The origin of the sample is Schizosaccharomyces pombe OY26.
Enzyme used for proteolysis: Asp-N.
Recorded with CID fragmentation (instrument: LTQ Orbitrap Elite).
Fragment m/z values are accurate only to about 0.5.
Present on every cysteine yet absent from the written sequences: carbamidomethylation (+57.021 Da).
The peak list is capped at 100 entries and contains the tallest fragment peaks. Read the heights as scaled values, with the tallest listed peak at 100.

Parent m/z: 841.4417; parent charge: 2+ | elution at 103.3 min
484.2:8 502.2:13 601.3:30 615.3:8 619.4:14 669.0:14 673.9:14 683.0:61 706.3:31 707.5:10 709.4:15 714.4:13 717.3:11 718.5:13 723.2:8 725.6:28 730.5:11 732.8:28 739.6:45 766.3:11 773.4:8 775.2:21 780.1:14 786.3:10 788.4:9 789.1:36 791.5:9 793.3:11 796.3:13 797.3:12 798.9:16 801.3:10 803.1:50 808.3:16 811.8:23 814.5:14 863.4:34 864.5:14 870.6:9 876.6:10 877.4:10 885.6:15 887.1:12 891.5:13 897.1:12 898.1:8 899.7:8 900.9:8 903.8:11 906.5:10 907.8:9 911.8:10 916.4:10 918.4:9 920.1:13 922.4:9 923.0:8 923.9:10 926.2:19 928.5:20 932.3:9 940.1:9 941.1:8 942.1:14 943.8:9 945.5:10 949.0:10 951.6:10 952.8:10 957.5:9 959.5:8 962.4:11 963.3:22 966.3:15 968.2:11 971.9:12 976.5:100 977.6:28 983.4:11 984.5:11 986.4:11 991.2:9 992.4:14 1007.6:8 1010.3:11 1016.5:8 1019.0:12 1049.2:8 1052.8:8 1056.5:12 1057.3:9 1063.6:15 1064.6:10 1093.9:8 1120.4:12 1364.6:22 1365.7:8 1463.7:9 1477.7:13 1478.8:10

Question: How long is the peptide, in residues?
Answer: Residue count: 15.

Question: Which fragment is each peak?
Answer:
619.4: y6
683.0: b12++
706.3: y7
707.5: y7 isotope
739.6: b13++
789.1: b14++
863.4: b7
864.5: b7 isotope
918.4: y9
959.5: b8-NH3
976.5: b8
977.6: b8 isotope
1063.6: b9
1064.6: b9 isotope
1364.6: b12
1365.7: b12 isotope
1477.7: b13
1478.8: b13 isotope

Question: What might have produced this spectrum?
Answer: MLLYKDVISGDELVS, probability 99%

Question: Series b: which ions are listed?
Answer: b7, b8, b9, b12, b13 and b14.

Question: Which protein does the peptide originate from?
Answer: Translationally-controlled tumor protein homolog (p23fy, Q10344), residues 1 to 15.